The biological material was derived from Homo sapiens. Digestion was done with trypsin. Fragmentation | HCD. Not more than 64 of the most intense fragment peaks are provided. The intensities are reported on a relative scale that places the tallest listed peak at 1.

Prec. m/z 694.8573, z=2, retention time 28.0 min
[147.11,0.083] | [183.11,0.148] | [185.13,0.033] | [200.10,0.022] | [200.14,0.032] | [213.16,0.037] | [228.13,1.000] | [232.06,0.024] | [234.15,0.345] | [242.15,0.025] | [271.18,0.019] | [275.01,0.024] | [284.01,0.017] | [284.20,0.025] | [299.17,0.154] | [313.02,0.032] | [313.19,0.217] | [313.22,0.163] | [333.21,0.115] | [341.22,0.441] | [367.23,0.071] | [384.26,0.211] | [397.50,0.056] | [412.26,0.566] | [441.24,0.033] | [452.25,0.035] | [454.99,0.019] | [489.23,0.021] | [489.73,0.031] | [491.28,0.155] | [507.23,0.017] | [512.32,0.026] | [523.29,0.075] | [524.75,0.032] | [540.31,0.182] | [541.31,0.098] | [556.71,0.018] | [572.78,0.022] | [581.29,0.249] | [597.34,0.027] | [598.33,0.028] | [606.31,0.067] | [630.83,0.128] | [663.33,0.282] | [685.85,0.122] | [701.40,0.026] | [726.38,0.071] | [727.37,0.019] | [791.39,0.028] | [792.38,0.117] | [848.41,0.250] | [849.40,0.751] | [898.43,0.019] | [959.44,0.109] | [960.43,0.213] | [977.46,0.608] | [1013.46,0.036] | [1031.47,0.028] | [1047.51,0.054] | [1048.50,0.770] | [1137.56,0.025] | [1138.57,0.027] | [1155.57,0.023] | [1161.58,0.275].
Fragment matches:
y1	147.11
internal LA	185.13
internal AQ	200.10
a3	200.14
internal VL	213.16
b3	228.13
y2	234.15
internal AVL	284.20
internal LAQ	313.19
a4	313.22
y3	333.21
b4	341.22
a5	384.26
b5	412.26
y10^2+	489.23
y5	491.28
a6	512.32
b6-NH3	523.29
y11^2+	524.75
b6	540.31
y12-NH3^2+	572.78
y12^2+	581.29
b7	597.34
y6	606.31
y13^2+	630.83
y7	663.33
precursor-H2O^2+	685.85
b8	726.38
y8	792.38
y9	849.40
b10	898.43
y10-H2O	959.44
y10-NH3	960.43
y10	977.46
y11-NH3	1031.47
y11	1048.50
b13-H2O	1137.56
b13-H2O 13C	1138.57
b13	1155.57
y12	1161.58
Interpretation: GAVLAQGQ(deam)GDGTVSK
Chance of being right: 98%
Precursor error: +4.1 ppm
From protein: DNA-binding protein RFX5 (RFX5, P48382)